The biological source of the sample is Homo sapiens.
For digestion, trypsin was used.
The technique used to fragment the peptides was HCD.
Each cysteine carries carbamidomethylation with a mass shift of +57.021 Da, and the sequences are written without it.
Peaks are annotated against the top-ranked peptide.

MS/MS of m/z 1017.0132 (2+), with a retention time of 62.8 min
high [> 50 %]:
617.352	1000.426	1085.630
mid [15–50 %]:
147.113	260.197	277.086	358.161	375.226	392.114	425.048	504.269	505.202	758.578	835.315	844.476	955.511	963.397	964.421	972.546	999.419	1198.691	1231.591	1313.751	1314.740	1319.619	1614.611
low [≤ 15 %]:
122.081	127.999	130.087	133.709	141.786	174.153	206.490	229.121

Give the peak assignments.
y1 = 147.113, y2 = 260.197, y3 = 375.226, y4 = 504.269, y5 = 617.352, y7 = 844.476, y8 = 972.546, y9 = 1085.630, y10 = 1198.691, y11 = 1313.751, b2 = 229.121, b3 = 358.161, b4 = 505.202, b7 = 835.315, y1-NH3 = 130.087, y8-NH3 = 955.511, internal EM[Oxidation] = 277.086, internal DEM[Oxidation] = 392.114

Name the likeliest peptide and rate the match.
IDEM[Oxidation]SQDILQQVLEDIK
Reliability: 99%
Runners-up: none close

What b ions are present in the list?
b2, b3, b4 and b7.

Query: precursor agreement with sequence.
We calculate m/z 1017.0090, so the error is +4.1 ppm.

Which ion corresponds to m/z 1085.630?
mz=1085.630; ion=y9; description=the last 9 residues (LQQVLEDIK), charge 1+

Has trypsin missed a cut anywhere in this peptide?
No site was missed.